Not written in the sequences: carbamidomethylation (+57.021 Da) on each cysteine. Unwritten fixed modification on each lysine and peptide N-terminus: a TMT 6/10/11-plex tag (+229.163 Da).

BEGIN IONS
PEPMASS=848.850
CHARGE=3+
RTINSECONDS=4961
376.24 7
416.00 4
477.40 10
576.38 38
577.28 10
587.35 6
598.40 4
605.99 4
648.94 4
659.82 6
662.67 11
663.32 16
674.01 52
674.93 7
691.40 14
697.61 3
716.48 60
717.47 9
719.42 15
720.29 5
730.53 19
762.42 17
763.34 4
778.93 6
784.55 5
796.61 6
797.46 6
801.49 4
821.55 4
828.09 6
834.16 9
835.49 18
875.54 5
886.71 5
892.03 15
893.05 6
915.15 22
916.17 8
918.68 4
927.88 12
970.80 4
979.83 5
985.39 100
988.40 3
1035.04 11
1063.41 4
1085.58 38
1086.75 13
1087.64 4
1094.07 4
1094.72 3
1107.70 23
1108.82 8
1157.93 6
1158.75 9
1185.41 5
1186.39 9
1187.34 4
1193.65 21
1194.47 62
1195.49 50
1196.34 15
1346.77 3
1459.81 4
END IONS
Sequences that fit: not identified

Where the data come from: Organisms in this study: Homo sapiens and Mus musculus. The digestion used trypsin. These are CID spectra. Fragment masses are of low resolution, good to about 0.5 m/z.